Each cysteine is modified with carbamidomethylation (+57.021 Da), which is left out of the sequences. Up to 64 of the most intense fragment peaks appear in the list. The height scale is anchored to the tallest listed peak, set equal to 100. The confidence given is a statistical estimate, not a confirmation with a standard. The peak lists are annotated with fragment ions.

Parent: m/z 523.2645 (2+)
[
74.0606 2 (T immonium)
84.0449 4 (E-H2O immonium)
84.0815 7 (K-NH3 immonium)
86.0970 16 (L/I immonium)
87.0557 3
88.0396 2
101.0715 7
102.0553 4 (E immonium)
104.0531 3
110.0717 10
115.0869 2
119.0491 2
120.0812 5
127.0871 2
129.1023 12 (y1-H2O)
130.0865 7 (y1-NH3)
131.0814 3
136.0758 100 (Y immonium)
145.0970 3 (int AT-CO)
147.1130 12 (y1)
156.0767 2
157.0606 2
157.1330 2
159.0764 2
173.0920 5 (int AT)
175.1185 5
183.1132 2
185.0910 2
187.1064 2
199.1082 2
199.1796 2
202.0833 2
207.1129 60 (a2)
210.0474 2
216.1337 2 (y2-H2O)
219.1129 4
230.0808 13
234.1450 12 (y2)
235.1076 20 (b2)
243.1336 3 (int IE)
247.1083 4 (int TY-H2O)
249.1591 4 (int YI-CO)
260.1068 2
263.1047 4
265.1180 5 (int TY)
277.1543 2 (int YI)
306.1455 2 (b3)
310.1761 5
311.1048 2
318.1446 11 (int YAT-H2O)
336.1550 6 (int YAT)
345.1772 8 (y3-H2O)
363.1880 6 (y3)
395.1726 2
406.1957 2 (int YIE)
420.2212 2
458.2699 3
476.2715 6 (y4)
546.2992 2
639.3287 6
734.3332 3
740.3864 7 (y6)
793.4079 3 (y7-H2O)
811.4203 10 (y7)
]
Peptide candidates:
- AYATYIESK | 0.99
PTMs: none
Precursor mass error: +1.6 ppm
Explained intensity: 75%
Bonds covered: 6 of 8
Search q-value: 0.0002
Species: Caenorhabditis elegans
Observed mass: 1044.514 Da

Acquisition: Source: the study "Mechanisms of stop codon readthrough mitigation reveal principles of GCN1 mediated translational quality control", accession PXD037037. The study covers Caenorhabditis elegans and Homo sapiens. Proteolysis: trypsin. Fragmentation was carried out by HCD, with Q Exactive HF as the instrument.